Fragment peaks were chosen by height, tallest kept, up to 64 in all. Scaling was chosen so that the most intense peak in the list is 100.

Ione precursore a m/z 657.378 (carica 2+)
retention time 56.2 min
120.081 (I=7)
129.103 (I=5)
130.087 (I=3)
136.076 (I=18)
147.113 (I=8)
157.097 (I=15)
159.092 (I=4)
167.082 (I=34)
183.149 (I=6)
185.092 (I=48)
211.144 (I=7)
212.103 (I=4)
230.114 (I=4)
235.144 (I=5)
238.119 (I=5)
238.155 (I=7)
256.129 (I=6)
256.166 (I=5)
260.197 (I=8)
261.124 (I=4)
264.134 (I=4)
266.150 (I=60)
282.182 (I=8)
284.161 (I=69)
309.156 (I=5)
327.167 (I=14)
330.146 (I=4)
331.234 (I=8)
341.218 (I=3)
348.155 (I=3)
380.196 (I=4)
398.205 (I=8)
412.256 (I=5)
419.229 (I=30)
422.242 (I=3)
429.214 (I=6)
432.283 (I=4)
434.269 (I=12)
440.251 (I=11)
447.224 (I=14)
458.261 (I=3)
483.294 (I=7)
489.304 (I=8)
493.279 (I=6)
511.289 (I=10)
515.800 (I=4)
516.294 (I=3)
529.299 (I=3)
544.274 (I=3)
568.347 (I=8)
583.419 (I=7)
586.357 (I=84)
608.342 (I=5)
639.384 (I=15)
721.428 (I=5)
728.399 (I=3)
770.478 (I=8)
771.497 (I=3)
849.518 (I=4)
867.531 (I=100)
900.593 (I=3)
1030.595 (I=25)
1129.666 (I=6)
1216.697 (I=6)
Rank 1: PSVYPLAPGTALK
Assignment confidence: 0.99
PTMs: none
Formula: C62H100N14O17
Calculated monoisotopic mass: 1312.7391 Da
Bonds covered: 11 of 12
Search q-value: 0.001
Observed mass: 1312.741 Da
Residues whose order the peaks leave open: L6-A7
Interpreted peaks: 147.113 (y1 +K) | 260.197 (y2 +L) | 331.234 (y3 +A) | 432.283 (y4 +T) | 489.304 (y5 +G) | 586.357 (y6 +P) | 770.478 (y8 +LA) | 867.531 (y9 +P) | 434.269 (y9 2+) | 1030.595 (y10 +Y) | 515.800 (y10 2+) | 1129.666 (y11 +V) | 1216.697 (y12 +S) | 185.092 (b2 +PS) | 284.161 (b3 +V) | 447.224 (b4 +Y) | 544.274 (b5 +P) | 728.399 (b7 +LA) | 129.103 (y1-H2O) | 130.087 (y1-NH3) | 568.347 (y6-H2O) | 639.384 (y7-H2O) | 849.518 (y9-H2O) | 167.082 (b2-H2O) | 266.150 (b3-H2O) | 429.214 (b4-H2O) | 157.097 (a2) | 256.166 (a3) | 419.229 (a4) | 183.149 (int PL-CO) | 211.144 (int PL) | 212.103 (int GTA-H2O) | 230.114 (int GTA) | 238.119 (int PGT-H2O) | 256.129 (int PGT) | 261.124 (int YP) | 282.182 (int PLA) | 327.167 (int APGT) | 440.251 (int PGTAL) | 136.076 (imm. Y)

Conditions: The sample was sourced from Homo sapiens. Anti-Flag immunoprecipitation with Flag peptide elution, SDS-PAGE with Coomassie staining, in-gel trypsin digestion (GluC for the kinase assay), LC-MS/MS on an Orbitrap Elite. Experimental condition: strain: BT-549; material: cells; genotype: Flag-STING expression; treatment: anti-Flag immunoprecipitation. The proteins underwent trypsin digestion. MS/MS on LTQ Orbitrap Elite, fragmentation by HCD.